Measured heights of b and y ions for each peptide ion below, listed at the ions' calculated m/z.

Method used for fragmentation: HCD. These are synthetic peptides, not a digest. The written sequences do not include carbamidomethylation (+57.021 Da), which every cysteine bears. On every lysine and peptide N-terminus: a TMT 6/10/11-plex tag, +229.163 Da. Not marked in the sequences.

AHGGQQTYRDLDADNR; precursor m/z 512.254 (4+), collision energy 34
175.119 7 y1
219.637 50 b2^2
248.147 29 b3^2
276.658 27 b4^2
289.162 100 y2
301.207 17 b1
340.688 37 b5^2
404.189 6 y3
404.717 18 b6^2
410.218 2 b9^3
438.266 30 b2
448.560 13 b10^3
455.241 5 b7^2
475.226 26 y4
486.255 2 b11^3
487.736 5 y8^2
495.288 6 b3
524.597 19 b12^3
536.917 1 y14^3
548.276 4 b13^3
552.309 20 b4
569.268 16 y9^2
582.603 2 y15^3
586.618 23 b14^3
590.253 14 y5
619.792 45 y10^2
672.336 4 b10^2
680.368 10 b5
683.821 42 y11^2
703.337 4 y6
728.878 2 b11^2
747.850 10 y12^2
776.361 12 y13^2
786.392 6 b12^2
804.872 15 y14^2
818.364 3 y7
821.910 2 b13^2
879.424 2 b14^2

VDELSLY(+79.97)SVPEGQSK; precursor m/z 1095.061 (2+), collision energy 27
329.239 15 b1
376.276 17 y1
444.266 40 b2
463.308 15 y2
573.308 20 b3
591.366 5 y3
648.388 26 y4
686.392 31 b4
773.424 15 b5
777.430 3 y5
874.483 100 y6
886.508 14 b6
973.552 6 y7
1060.584 15 y8
1129.538 11 b7
1216.570 6 b8
1303.613 11 y9
1315.638 27 b9
1416.697 5 y10
1503.729 11 y11
1541.734 3 b11
1616.813 4 y12
1745.856 3 y13
1860.883 3 y14

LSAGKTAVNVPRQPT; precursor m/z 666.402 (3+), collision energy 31
120.066 4 y1
217.118 32 y2
343.254 34 b1
345.177 4 y3
430.286 12 b2
458.305 17 b5^2
501.323 3 b3
508.829 27 b6^2
544.347 32 b7^2
593.882 42 b8^2
598.331 34 y5
650.903 86 b9^2
697.399 11 y6
700.437 100 b10^2
720.430 6 y11^2
748.941 15 y12^2
784.460 15 y13^2
811.442 18 y7
827.014 13 b12^2
827.976 61 y14^2
891.044 6 b13^2
910.510 12 y8
981.548 9 y9
1082.595 9 y10

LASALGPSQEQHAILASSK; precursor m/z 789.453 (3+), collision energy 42
343.254 39 b1
376.276 43 y1
414.291 29 b2
463.308 34 y2
501.323 50 b3
550.340 52 y3
572.361 100 b4
621.377 58 y4
685.445 81 b5
724.888 10 b12^2
734.461 54 y5
742.466 84 b6
760.407 5 b13^2
839.519 2 b7
847.545 25 y6
918.582 16 y7
926.551 12 b8
1054.609 9 b9
1055.641 7 y8
1183.652 13 b10
1311.711 11 b11
1312.742 7 y10

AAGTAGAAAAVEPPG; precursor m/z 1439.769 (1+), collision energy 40
173.092 38 y2
270.145 22 y3
301.207 62 b1
372.244 38 b2
429.266 41 b3
530.314 56 b4
601.351 44 b5
658.372 91 b6
729.409 100 b7
800.446 96 b8
871.484 68 b9
942.521 23 b10
1041.589 3 b11

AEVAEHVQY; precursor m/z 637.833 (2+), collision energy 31
182.081 1 y1
301.207 1 b1
310.140 5 y2
409.208 1 y3
430.250 6 b2
433.732 100 b6^2
483.266 21 b7^2
529.318 8 b3
546.267 2 y4
547.296 19 b8^2
600.355 15 b4
729.398 86 b5
866.457 25 b6
965.525 7 b7

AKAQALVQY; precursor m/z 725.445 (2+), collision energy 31
182.081 2 y1
301.207 2 b1
310.140 6 y2
409.208 1 y3
429.284 15 b4^2
464.803 47 b5^2
521.345 100 b6^2
570.879 83 b7^2
634.908 59 b8^2
658.465 3 b2
729.502 3 b3
857.561 8 b4
928.598 15 b5
1041.682 27 b6
1140.750 22 b7
1149.683 2 y8

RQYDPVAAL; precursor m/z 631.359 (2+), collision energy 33
132.102 5 y1
203.139 8 y2
274.176 2 y3
386.271 1 b1
396.714 100 b4^2
445.240 9 b5^2
470.297 13 y5
494.774 26 b6^2
530.293 44 b7^2
565.811 33 b8^2
792.420 21 b4
988.541 4 b6
1059.578 3 b7

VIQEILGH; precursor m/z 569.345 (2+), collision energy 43
156.077 100 y1
213.098 34 y2
326.182 6 y3
329.239 29 b1
442.323 29 b2
570.381 37 b3
699.424 87 b4
812.508 19 b5
925.592 4 b6
982.613 3 b7